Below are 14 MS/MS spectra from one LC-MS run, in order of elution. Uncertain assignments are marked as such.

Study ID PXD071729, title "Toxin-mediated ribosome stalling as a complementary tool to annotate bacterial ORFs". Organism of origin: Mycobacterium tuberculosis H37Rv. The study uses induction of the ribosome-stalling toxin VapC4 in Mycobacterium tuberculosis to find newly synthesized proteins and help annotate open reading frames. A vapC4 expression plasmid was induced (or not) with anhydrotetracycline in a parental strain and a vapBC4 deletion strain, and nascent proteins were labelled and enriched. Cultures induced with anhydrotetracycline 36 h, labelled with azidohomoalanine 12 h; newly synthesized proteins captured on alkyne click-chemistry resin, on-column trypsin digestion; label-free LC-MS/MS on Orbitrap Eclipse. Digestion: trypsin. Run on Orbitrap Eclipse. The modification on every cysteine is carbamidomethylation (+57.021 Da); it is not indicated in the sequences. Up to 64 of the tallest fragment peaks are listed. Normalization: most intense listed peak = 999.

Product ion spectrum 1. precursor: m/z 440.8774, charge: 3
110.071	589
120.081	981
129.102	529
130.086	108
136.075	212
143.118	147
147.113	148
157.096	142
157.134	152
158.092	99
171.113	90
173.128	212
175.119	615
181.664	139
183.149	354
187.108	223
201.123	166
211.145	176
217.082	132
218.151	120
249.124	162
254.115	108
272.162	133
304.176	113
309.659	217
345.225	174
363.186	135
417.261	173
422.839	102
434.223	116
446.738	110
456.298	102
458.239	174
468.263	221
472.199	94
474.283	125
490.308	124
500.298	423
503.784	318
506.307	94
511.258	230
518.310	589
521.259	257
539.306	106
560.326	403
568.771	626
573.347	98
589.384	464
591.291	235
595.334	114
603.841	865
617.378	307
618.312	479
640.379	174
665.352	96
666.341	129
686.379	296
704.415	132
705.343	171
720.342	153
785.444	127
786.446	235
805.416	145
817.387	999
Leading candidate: SPDEDRDIFAR (probable, 85%) or another sequence or form (unlikely, 15%)
Mass error: -0.2 ppm | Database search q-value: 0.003 | Cleavage: one end was not made by the enzyme | Order taken from the database: S1-P2, D5-D7, I8-A10
What each peak is: {"imm(F)": 120.081, "a2": 157.096, "y1-NH3": 158.092, "y1": 175.119, "y7²⁺": 446.738, "y4": 506.307, "y8²⁺": 511.258, "y9²⁺": 568.771}

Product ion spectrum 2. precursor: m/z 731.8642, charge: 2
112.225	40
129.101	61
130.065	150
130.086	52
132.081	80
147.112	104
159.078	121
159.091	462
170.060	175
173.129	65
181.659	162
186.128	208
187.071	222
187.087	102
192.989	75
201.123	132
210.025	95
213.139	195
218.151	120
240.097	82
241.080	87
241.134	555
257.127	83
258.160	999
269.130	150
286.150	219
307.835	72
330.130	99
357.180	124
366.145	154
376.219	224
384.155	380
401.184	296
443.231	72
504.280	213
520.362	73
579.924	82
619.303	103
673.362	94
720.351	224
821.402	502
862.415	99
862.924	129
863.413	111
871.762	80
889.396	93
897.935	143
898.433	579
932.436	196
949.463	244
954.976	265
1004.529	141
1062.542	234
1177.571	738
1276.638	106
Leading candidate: WVDLQTTDQSAAK (confident, 99%)
Mass error: +2.6 ppm | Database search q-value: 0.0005 | Cleavage: one end was not made by the enzyme | Order taken from the database: S10-A11
What each peak is: {"y1-H2O": 129.101, "y1-NH3": 130.086, "y1": 147.112, "internal SA": 159.078, "imm(W)": 159.091, "y2-NH3": 201.123, "y2": 218.151, "a2": 258.160, "b2": 286.150, "internal DLQ": 357.180, "y4": 376.219, "b3": 401.184, "y5": 504.280, "y6": 619.303, "y7": 720.351, "y8": 821.402, "y9-NH3": 932.436, "y9": 949.463, "y10": 1062.542, "y11": 1177.571, "y12": 1276.638}

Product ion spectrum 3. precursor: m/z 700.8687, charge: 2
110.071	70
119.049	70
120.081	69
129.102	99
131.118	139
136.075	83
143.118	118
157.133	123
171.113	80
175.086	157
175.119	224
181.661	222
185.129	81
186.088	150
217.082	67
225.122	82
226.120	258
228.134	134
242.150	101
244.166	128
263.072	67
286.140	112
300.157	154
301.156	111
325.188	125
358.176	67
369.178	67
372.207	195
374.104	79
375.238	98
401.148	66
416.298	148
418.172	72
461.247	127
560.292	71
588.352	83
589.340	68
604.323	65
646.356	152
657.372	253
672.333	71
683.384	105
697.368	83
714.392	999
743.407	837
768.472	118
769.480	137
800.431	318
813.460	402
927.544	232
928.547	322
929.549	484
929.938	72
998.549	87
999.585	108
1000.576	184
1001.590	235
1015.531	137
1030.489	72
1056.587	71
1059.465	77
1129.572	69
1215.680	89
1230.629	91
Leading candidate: AVTNW(ox)VGPVGTGAR (probable, 90%)
Mass error: +1.5 ppm | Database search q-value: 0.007 | Order taken from the database: A1-V2, P8-V9, G10-A13
What each peak is: {"a2": 143.118, "b2": 171.113, "y1": 175.119, "a3": 244.166, "b4-NH3": 369.178, "internal TNW(ox)": 418.172, "y5": 461.247, "y7": 657.372, "y8-NH3": 697.368, "y8": 714.392, "y9": 813.460, "y10": 1015.531, "y11": 1129.572, "y12": 1230.629}

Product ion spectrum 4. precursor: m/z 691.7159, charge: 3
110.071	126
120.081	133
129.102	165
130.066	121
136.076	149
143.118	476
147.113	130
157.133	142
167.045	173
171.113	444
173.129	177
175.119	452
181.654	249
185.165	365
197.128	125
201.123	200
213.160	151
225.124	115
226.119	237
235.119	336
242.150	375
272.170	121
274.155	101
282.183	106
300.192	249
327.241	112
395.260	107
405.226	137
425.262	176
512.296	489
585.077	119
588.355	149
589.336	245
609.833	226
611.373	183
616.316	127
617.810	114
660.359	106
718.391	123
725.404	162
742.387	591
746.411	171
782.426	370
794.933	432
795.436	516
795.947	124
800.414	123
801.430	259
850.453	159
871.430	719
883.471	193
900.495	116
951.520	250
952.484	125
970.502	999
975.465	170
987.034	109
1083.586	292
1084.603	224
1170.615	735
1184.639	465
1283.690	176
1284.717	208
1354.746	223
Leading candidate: VAAIEPHAVTLSTGNVSLHR picked at isotope +1 (confident, 99%)
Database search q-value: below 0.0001 | Order taken from the database: I4-E5, A8-V9, N15-V16, L18-H19
What each peak is: {"imm(H)": 110.071, "a2": 143.118, "b2": 171.113, "internal VT-CO": 173.129, "y1": 175.119, "internal VT": 201.123, "internal PH": 235.119, "b3": 242.150, "internal VSL-H2O": 282.183, "internal VSL": 300.192, "internal PHAV": 405.226, "y3": 425.262, "y4": 512.296, "b7": 718.391, "y6": 725.404, "y14²⁺": 746.411, "y7": 782.426, "y15²⁺": 794.933, "y15²⁺ iso1": 795.436, "y16-H2O²⁺": 850.453, "y8": 883.471, "y18²⁺": 951.520, "y9-H2O": 952.484, "y9": 970.502, "y19²⁺": 987.034, "y10": 1083.586, "b11-H2O": 1084.603, "y11": 1184.639, "y13": 1354.746}

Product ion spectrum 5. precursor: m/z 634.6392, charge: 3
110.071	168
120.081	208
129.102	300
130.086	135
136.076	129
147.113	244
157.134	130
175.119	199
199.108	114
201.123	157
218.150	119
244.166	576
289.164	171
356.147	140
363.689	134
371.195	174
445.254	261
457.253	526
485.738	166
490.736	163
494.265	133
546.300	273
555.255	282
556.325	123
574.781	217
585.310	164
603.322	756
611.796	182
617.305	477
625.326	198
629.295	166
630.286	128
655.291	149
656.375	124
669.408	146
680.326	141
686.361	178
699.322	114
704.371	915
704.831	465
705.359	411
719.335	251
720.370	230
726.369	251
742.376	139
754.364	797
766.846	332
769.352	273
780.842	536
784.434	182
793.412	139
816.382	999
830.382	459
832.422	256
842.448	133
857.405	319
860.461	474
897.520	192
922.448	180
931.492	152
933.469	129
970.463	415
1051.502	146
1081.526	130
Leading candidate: RW(diox)LEHPEELADEFAK (probable, 85%) or another sequence or form (unlikely, 15%)
Mass error: +0.1 ppm | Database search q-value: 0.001 | Order taken from the database: R1-E4, A10-D11
What each peak is: {"imm(H)": 110.071, "imm(F)": 120.081, "y1-H2O": 129.102, "y1-NH3": 130.086, "y1": 147.113, "y2-NH3": 201.123, "y2": 218.150, "internal PEE": 356.147, "b7²⁺": 490.736, "y4": 494.265, "b8²⁺": 555.255, "y10²⁺": 574.781, "b9²⁺": 611.796, "b4": 617.305, "internal PEELAD": 655.291, "y6": 680.326, "y12-NH3²⁺": 699.322, "b11²⁺": 704.831, "a5": 726.369, "b5": 754.364, "b12²⁺": 769.352, "y7": 793.412, "y8": 922.448, "y9": 1051.502}

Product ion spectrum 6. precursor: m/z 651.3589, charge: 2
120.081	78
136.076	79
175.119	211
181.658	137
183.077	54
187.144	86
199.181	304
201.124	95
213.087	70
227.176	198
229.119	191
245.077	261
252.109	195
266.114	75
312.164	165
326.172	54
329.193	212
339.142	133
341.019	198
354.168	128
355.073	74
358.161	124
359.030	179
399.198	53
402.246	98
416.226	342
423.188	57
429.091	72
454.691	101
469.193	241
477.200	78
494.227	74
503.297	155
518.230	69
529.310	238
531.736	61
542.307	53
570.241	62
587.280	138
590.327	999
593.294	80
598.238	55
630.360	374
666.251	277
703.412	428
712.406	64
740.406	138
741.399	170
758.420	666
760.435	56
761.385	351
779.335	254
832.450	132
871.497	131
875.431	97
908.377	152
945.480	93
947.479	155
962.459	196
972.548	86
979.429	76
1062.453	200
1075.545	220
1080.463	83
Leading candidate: ILLSNPAVW(diox)EK (possible, 40%) or another sequence or form (possible, 60%)
What each peak is: {"a2": 199.181, "b2": 227.176, "y3-NH3": 477.200, "y3": 494.227, "y4": 593.294, "y6": 761.385, "y7": 875.431, "y8": 962.459, "y9": 1075.545}

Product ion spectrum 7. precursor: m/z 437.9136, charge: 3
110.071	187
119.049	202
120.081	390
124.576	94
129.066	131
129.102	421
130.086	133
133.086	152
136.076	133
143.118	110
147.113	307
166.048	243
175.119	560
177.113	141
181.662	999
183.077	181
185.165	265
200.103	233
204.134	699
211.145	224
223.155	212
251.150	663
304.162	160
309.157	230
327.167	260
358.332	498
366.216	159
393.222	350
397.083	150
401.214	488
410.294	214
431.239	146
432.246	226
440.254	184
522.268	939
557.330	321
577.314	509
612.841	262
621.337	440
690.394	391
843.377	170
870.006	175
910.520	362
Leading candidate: HLPTQLVEAFR picked at isotope +1 (confident, 99%)
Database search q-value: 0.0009 | Order taken from the database: H1-L2, P3-Q5, A9-F10
What each peak is: {"imm(H)": 110.071, "imm(F)": 120.081, "y1": 175.119, "a2": 223.155, "b2": 251.150, "internal PTQ-H2O": 309.157, "internal PTQ": 327.167, "y3": 393.222, "b4-H2O": 431.239, "internal LPTQ": 440.254, "y4": 522.268, "b5": 577.314, "y5": 621.337, "b6": 690.394}

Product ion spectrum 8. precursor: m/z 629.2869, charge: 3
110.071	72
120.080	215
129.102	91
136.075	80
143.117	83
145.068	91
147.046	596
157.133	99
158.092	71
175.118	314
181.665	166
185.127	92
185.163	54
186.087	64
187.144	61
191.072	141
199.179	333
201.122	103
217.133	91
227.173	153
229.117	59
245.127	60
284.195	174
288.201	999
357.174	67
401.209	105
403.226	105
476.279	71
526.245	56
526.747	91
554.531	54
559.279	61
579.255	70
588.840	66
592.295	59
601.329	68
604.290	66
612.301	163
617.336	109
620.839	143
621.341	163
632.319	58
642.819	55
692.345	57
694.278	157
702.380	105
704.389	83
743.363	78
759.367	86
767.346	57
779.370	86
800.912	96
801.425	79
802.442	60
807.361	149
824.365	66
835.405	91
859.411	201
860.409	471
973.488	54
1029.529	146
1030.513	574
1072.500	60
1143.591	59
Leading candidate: FSDQIAGDPFIDM(ox)QER picked at isotope +1 (probable, 90%)
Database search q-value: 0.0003 | Order taken from the database: F1-D8, P9-F10, M13-E15
What each peak is: {"imm(F)": 120.080, "y1-NH3": 158.092, "y1": 175.118, "y8²⁺": 526.245, "y8²⁺ iso1": 526.747, "y4": 579.255, "y5": 694.278, "y6-CH4SO": 743.363, "y6": 807.361}

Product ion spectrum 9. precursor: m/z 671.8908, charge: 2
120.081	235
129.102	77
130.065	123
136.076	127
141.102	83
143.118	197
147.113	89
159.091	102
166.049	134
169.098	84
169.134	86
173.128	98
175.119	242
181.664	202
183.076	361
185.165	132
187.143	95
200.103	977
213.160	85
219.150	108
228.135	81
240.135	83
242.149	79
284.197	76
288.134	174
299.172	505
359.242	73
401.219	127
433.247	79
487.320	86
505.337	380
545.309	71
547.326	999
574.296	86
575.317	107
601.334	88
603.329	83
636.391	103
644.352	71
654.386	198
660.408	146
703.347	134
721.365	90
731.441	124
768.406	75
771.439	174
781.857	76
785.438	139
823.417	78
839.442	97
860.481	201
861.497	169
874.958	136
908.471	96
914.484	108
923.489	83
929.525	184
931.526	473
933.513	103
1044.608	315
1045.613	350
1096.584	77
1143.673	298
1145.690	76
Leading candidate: AQVLAEALPW(kyn)LK (probable, 85%) or another sequence or form (unlikely, 15%)
Mass error: +1.0 ppm | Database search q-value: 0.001 | Order taken from the database: A1-Q2, P9-L11
What each peak is: {"y1-H2O": 129.102, "y1": 147.113, "imm(W)": 159.091, "b2-NH3": 183.076, "internal VL-CO": 185.165, "b2": 200.103, "internal VL": 213.160, "internal QV": 228.135, "internal VLA": 284.197, "internal PW(kyn)": 288.134, "b3": 299.172, "internal LPW(kyn)": 401.219, "y3-NH3": 433.247, "y4": 547.326, "y5": 660.408, "y6": 731.441, "y7": 860.481, "y8-NH3": 914.484, "y8": 931.526, "y9": 1044.608, "y9 iso1": 1045.613, "y10": 1143.673}

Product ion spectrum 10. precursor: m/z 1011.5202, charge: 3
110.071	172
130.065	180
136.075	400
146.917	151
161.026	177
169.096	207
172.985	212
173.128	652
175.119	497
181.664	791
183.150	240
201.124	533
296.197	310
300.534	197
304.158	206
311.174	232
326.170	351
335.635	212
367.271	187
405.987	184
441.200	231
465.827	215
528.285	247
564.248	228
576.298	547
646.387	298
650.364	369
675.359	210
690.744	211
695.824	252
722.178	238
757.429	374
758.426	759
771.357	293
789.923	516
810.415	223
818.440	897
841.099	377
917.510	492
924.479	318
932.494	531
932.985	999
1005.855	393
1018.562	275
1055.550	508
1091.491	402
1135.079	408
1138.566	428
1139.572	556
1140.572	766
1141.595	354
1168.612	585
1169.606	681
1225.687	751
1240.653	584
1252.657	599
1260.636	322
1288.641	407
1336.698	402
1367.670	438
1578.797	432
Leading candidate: GATVLAHNYQLPAIQ(deam)DVADHVGDSLALSR (probable, 85%) or another sequence or form (unlikely, 15%)
Mass error: +0.8 ppm | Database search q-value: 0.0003 | Order taken from the database: G1-A6, Y9-L11, P12-A13, I14-Q15, D16-A18, D19-H20, G22-D23, S24-S28
What each peak is: {"imm(H)": 110.071, "imm(Y)": 136.075, "y1": 175.119, "b4-H2O": 311.174, "b11-NH3²⁺": 576.298, "y6": 646.387, "b7": 650.364, "b15²⁺": 789.923, "y8": 818.440, "y9": 917.510, "b18²⁺": 932.494, "y18²⁺": 932.985, "precursor-NH3³⁺": 1005.855, "y21²⁺": 1135.079, "b11": 1168.612, "y11": 1169.606, "y23²⁺": 1260.636, "b13": 1336.698, "b15": 1578.797}

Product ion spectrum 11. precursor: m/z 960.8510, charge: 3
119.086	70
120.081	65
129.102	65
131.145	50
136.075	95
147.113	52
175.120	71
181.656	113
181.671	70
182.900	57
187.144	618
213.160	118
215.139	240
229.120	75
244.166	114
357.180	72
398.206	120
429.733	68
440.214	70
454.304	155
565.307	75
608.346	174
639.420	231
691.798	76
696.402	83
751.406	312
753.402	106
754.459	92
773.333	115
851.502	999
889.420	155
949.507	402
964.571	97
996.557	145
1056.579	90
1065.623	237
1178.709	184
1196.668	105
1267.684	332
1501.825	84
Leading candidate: TLSTSADNVWAIGDATVLTLPN(deam)GKPLPK (probable, 90%)
Mass error: +1.1 ppm | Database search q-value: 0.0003 | Order taken from the database: T1-L2, S3-V9, W10-V17, G23-K24, P25-L26
What each peak is: {"y1-H2O": 129.102, "y1": 147.113, "a2": 187.144, "internal VL": 213.160, "b2": 215.139, "y2": 244.166, "internal AIGD": 357.180, "internal PN(deam)GK": 398.206, "y4": 454.304, "y6": 639.420, "y7": 754.459, "b8-NH3": 773.333, "y8": 851.502, "b9": 889.420, "y9": 964.571, "y19²⁺": 996.557, "y10": 1065.623, "y11": 1178.709}

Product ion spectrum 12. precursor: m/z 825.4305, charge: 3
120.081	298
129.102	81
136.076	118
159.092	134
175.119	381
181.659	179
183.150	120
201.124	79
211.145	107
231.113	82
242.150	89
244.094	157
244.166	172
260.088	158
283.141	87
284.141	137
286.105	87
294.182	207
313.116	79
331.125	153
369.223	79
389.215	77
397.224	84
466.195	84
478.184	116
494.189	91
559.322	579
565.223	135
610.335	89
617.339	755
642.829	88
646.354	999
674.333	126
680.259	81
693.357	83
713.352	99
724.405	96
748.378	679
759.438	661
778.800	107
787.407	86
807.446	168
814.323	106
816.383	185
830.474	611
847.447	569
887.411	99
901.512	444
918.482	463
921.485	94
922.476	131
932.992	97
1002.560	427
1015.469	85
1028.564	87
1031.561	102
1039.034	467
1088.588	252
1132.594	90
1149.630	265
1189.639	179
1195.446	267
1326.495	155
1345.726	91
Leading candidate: SSSESPAGIAQIGVTGLAVMGSNIAR picked at isotope +1 (confident, 99%)
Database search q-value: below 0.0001 | Order taken from the database: S1-S5, P6-I9, G13-V14, G21-A25
What each peak is: {"y1": 175.119, "internal AGI": 242.150, "b3-H2O": 244.094, "b5": 478.184, "y6": 617.339, "y7": 748.378, "b9": 816.383, "y8": 847.447, "b10": 887.411, "y9": 918.482, "b11": 1015.469, "y10": 1031.561, "y11": 1088.588, "y12": 1189.639, "y14": 1345.726}

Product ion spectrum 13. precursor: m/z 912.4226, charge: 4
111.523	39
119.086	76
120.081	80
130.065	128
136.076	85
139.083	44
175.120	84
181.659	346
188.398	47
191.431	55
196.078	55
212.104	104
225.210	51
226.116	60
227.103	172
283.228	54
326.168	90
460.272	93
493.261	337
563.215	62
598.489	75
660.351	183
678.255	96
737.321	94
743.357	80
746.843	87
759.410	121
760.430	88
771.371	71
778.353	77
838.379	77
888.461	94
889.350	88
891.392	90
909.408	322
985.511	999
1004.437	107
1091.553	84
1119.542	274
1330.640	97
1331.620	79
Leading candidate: VQHGDAETAPLPNPECYQYDFDIPEVAEVWR picked at isotope +1 (probable, 90%)
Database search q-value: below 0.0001 | Order taken from the database: V1-E7, P10-L11, P12-N13, P14-Q18, Y19-I23, A27-E28, V29-W30
What each peak is: {"imm(F)": 120.081, "imm(Y)": 136.076, "y1": 175.120, "internal PN": 212.104, "internal PE": 227.103, "y3": 460.272, "y8²⁺": 493.261, "y5": 660.351, "internal PECYQ": 678.255, "b7": 737.321, "y6": 759.410, "b8": 838.379, "y7": 888.461, "b9-H2O": 891.392, "b9": 909.408, "y8": 985.511, "b18²⁺": 1004.437, "a11": 1091.553, "b11": 1119.542, "b13": 1330.640}

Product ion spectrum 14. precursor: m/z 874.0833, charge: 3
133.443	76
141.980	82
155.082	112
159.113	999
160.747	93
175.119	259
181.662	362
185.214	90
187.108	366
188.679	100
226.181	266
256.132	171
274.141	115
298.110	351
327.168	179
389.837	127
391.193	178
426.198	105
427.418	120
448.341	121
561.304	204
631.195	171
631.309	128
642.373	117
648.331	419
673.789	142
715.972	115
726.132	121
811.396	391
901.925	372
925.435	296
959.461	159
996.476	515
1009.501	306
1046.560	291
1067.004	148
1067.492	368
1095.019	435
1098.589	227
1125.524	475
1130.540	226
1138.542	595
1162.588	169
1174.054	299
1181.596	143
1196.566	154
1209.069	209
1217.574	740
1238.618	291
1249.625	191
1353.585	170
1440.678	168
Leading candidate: SVSASGDTLGAVISDLEANYSGISER + a sodium ion in place of a proton (+21.982 Da) (site open) (probable, 90%)
What each peak is: {"a2": 159.113, "y1": 175.119, "b2": 187.108, "b3-H2O": 256.132, "b3": 274.141, "b4-H2O": 327.168, "y3": 391.193, "y5": 561.304, "y6-NH3": 631.309, "y6": 648.331, "y7": 811.396, "y8": 925.435, "y9": 996.476, "b12": 1067.492, "y21²⁺": 1095.019, "y10": 1125.524, "y22²⁺": 1138.542, "b13-H2O": 1162.588, "y23²⁺": 1174.054, "y24-NH3²⁺": 1209.069, "y24²⁺": 1217.574, "y11": 1238.618, "b14-H2O": 1249.625, "y13": 1440.678}